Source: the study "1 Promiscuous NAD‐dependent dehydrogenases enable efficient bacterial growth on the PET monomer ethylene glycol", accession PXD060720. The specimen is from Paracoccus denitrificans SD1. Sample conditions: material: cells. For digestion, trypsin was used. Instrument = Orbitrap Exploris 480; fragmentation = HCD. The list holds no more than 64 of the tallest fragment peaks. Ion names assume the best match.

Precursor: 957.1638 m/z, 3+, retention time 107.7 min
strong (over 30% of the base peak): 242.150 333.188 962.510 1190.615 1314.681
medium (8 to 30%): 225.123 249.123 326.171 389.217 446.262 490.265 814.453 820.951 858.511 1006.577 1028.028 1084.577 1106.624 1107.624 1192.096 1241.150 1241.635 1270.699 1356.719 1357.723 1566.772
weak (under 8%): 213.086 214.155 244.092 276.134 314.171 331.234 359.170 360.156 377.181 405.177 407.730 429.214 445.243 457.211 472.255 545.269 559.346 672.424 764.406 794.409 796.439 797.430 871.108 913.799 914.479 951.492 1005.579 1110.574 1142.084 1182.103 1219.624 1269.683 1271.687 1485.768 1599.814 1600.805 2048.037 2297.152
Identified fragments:
ion	m/z
y3	333.19
y5	545.27
y7	814.45
y7^2	407.73
y12	1357.72
y14^2	764.41
y15^2	820.95
y18^2	962.51
y19^2	1028.03
y20^2	1084.58
y21^2	1142.08
y22^2	1190.62
y23^2	1241.15
y24^2	1314.68
b2	242.15
b3	389.22
b4	490.27
b15	1599.81
y7-H2O	796.44
y22-NH3^2	1182.10
b2-NH3	225.12
b4-H2O	472.26
b7-H2O	797.43
a2	214.16
p-NH3^3	951.49
int(PD)	213.09
int(FT)	249.12
int(QF)	276.13
int(PDL)	326.17
int(QFT-H2O)	359.17
int(DLM)	360.16
int(QFT)	377.18
int(PDLM)	457.21
b15 iso1	1600.81
Proposed sequence: IQFTPDLMPADILGSEVLDIRPDGTR 99%
Theoretical neutral mass: 2868.4691 Da
Precursor error: +0.1 ppm
Matched intensity: 72%
Protein match: ATPase associated with various cellular activities, AAA_3 (Pden_3901, A1B8X3)
Protein's organism: Paracoccus denitrificans
Residues whose order the peaks leave open: I1-Q2, P9-D11, L13-G14, E16-D19, I20-R21, P22-D23, G24-R26
Another precursor seems to contribute: LAENQSYTFWLLDAIK (2+, m/z 956.50): b3 314.17, y3 331.23, y4 446.26, y5 559.35, y6 672.42, y7 858.51, y8 1005.58, y9 1106.62, y10 1269.68, y11 1356.72